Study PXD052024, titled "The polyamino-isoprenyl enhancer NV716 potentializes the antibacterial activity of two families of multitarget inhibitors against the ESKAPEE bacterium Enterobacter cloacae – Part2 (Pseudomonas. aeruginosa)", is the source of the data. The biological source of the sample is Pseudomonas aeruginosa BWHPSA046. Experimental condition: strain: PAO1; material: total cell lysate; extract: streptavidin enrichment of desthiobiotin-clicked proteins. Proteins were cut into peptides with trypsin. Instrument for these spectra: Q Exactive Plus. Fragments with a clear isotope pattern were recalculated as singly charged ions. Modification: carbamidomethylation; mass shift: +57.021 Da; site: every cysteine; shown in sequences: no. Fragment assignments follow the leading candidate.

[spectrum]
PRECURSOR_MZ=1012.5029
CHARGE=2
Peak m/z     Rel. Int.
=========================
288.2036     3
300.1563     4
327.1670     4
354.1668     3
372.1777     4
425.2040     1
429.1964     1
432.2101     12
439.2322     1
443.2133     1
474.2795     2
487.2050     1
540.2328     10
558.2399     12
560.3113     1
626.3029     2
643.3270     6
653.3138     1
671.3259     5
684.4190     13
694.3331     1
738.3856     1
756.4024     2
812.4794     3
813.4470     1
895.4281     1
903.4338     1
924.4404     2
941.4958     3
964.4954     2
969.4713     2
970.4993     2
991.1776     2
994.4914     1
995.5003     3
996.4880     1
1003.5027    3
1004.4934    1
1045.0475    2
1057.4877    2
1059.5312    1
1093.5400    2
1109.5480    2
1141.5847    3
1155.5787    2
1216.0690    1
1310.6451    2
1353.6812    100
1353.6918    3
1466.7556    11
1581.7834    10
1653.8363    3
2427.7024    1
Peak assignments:
288.2036: y2+
474.2795: y3+
684.4190: y5+
812.4794: y6+
1141.5847: y9+
1353.6812: y11+
1466.7556: y12+
1581.7834: y13+
372.1777: b3+
443.2133: b4+
558.2399: b5+
671.3259: b6+
354.1668: b3-H2O+
425.2040: b4-H2O+
540.2328: b5-H2O+
653.3138: b6-H2O+
643.3270: a6+
1003.5027: prec-H2O++
300.1563: internal LAD
429.1964: internal ELAD
Assignment: EELADLPDEAEQPLWLR
Confidence: 99%
Bond coverage: 9 of 16 | Neutral mass: 2022.991 Da | Order not fixed by the main ion series: E1-L3, P7-D8, E9-E11, P13-L14, L16-R17